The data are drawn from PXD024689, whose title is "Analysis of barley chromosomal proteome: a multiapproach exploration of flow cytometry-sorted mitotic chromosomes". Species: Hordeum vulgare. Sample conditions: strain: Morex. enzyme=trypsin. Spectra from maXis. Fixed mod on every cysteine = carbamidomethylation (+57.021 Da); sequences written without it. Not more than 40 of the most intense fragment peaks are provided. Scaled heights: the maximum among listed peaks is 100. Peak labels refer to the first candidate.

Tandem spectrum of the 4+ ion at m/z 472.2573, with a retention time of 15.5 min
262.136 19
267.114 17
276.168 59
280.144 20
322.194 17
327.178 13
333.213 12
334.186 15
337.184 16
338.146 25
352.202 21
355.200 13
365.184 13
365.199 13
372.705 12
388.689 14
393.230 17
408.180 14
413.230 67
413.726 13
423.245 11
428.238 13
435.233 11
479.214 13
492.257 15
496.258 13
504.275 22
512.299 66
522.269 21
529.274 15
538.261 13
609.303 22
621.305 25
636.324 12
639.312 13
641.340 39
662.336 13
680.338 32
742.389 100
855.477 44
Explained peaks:
ion	m/z
y2 +TR	276.168
y3 +H	413.230
y4 +V	512.299
y5 +E	641.340
y6 +T	742.389
y7 +L	855.477
y7++	428.238
y9+++ +TH	365.199
b4	393.230
b5 +E	522.269
b7 +GT	680.338
b7-H2O	662.336
internal AAH	280.144
internal AHE	338.146
internal ITH	352.202
Leading candidate: LAAHEGTITHLTEVHTR - high
Calculated monoisotopic mass: 1884.9806 Da; Intensity explained: 60%; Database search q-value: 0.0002; Protein's organism: Hordeum vulgare; Precursor neutral mass: 1885.000 Da